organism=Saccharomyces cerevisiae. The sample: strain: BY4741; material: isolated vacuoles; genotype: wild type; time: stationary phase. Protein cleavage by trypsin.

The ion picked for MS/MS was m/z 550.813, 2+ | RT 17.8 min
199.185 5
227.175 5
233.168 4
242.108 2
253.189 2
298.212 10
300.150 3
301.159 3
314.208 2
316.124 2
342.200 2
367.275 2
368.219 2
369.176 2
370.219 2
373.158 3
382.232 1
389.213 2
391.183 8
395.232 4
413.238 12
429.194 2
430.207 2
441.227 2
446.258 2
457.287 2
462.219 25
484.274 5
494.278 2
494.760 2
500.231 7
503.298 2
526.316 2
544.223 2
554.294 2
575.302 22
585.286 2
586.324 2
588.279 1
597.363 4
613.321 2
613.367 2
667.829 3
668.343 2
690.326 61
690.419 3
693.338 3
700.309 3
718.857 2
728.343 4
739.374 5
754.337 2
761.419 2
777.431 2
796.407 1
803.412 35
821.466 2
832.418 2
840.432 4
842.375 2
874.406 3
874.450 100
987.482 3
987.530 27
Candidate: ILAIDIAEDK (confidence 99%)
Modifications: none; Molecular formula: C49H85N11O17; Calculated monoisotopic mass: 1099.6125 Da; Share of listed intensity explained: 72%; Bond coverage: 7 of 9; Protein match: Very-long-chain 3-oxoacyl-CoA reductase (IFA38, P38286); Taxon: Saccharomyces cerevisiae; Measured neutral mass: 1099.611 Da; Order not shown by the fragments: E8-K10
Ions assigned: b_2 227.175, b_3 298.212, IDI internal 342.200, y_3 391.183, LAID internal 413.238, DIAE internal 429.194, y_4 462.219, b_5 526.316, y_5 575.302, y_6 690.326, y_7 803.412, b_8-18 821.466, y_8 874.450, y_9 987.530